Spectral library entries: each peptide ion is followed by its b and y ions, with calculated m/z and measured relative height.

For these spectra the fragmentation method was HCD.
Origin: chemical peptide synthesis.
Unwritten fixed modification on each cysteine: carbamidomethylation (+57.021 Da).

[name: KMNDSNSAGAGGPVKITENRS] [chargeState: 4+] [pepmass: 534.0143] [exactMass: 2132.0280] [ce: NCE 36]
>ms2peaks
106.0499 = 8 <y1+> / 260.1427 = 2 <b2+> / 262.1510 = 2 <y2+> /
345.6474 = 1 <b6++> / 348.5330 = 6 <y9+++> / 367.5401 = 1 <y10+++> /
374.1856 = 2 <b3+> / 376.1939 = 14 <y3+> / 389.1634 = 10 <b7++> /
424.2352 = 8 <y7++> / 453.1927 = 1 <b9++> / 473.7694 = 2 <y8++> /
489.2126 = 6 <b4+> / 505.2365 = 7 <y4+> / 522.2958 = 15 <y9++> /
550.8066 = 13 <y10++> / 576.2446 = 6 <b5+> / 579.3173 = 60 <y11++> /
606.2842 = 21 <y5+> / 614.8359 = 16 <y12++> / 643.3466 = 100 <y13++> /
678.8651 = 13 <y14++> / 690.2875 = 10 <b6+> / 719.3682 = 21 <y6+> /
722.3812 = 5 <y15++> / 777.3196 = 10 <b7+> / 847.4632 = 13 <y7+> /
905.3782 = 4 <b9+> / 946.5316 = 2 <y8+> / 1043.5844 = 2 <y9+>
$$$$

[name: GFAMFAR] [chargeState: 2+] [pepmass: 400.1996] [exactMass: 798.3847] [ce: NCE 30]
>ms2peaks
175.1190 = 27 <y1+> / 205.0972 = 35 <b2+> / 246.1561 = 7 <y2+> /
276.1343 = 10 <b3+> / 393.2245 = 28 <y3+> / 524.2650 = 43 <y4+> /
595.3021 = 100 <y5+>
$$$$

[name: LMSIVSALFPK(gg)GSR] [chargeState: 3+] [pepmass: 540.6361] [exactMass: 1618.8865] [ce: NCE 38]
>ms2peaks
175.1190 = 4 <y1+> / 245.1318 = 9 <b2+> / 319.1725 = 9 <y3+> /
329.6852 = 36 <y5++> / 332.1638 = 6 <b3+> / 403.2194 = 6 <y6++> /
561.3104 = 11 <y4+> / 658.3631 = 100 <y5+> / 805.4315 = 38 <y6+> /
918.5156 = 20 <y7+> / 962.5380 = 1 <b9+> / 989.5527 = 12 <y8+> /
1076.5847 = 32 <y9+> / 1175.6531 = 12 <y10+>
$$$$